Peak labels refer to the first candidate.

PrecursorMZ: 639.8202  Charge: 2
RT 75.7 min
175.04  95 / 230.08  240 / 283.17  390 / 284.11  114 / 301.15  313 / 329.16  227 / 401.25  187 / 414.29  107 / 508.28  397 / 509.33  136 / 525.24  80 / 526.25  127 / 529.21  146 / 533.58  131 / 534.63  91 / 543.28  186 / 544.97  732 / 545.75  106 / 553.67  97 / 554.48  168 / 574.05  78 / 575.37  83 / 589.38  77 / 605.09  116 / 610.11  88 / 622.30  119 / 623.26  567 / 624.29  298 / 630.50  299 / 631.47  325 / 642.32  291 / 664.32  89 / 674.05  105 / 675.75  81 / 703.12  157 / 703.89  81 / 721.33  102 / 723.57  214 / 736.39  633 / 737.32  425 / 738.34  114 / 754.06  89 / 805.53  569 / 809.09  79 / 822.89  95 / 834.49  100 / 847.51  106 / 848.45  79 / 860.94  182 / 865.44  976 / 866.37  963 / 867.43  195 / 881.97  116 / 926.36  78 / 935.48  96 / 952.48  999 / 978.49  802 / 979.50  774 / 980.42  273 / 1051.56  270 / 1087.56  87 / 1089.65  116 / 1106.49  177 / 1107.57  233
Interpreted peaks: 175.04 -> y1; 508.28 -> y4; 623.26 -> y5; 736.39 -> y6; 865.44 -> y7; 978.49 -> y8; 1106.49 -> y9; 301.15 -> b3; 414.29 -> b4; 543.28 -> b5; 283.17 -> b3-H2O; 525.24 -> b5-H2O; 526.25 -> b5-NH3; 1087.56 -> b10-NH3; 509.33 -> y4 isotope; 624.29 -> y5 isotope
Hits:
1. ATQLELDGFER (0.99)
PTMs: none
Chemical formula: C55H87N15O20
Theoretical neutral mass: 1277.6252 Da
Cleavages seen: 7 of 10
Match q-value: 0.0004
Protein: DNA repair protein RAD50 (RAD50, Q92878)
Location: 375-385
Species: Homo sapiens
Order taken from the database: A1-T2, G8-E10

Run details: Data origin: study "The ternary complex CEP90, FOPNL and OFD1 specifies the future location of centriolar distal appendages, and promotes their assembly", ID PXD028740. The sample was obtained from Homo sapiens. Conditions of this sample: strain: HEK293 Flp-In T-REx; material: centrosome-nucleus complexes; extract: streptavidin pull-down (BioID). Proteolysis: trypsin. MS/MS on Orbitrap Fusion, fragmentation by CID. Low-resolution MS/MS; allow 0.5 m/z on fragment masses.